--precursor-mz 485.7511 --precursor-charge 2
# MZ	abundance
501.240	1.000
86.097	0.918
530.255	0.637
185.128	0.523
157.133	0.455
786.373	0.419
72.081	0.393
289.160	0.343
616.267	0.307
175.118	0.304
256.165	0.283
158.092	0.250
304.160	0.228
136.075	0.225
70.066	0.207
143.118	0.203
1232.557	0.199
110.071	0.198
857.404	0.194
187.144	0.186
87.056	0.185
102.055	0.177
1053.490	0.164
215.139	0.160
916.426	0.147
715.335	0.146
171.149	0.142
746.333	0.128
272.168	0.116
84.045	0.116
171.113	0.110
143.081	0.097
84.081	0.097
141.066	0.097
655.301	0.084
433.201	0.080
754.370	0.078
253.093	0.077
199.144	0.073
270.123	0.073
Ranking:
1. LAAVDPDNR (99%)
Theoretical neutral mass: 969.4880 Da; Precursor error: -0.3 ppm; Order taken from the database: P6-D7
Fragment assignments:
70.066: imm P
72.081: imm V
86.097: imm L/I
87.056: imm N
143.081: internal AA
143.118: internal AV-CO
157.133: a2
158.092: y1-NH3
171.113: internal AV
175.118: y1
185.128: b2
256.165: b3
289.160: y2
501.240: y4
616.267: y5
715.335: y6
786.373: y7
857.404: y8

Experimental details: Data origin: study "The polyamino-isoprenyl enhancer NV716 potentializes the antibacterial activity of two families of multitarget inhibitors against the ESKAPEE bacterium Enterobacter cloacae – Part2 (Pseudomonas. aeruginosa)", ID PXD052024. Organism of origin: Pseudomonas aeruginosa BWHPSA046. Sample details: strain: PAO1; material: total cell lysate; extract: streptavidin enrichment of desthiobiotin-clicked proteins. Protein cleavage by trypsin. What were the spectra measured on? Q Exactive Plus. Note that fragments of known charge are reported as if singly charged.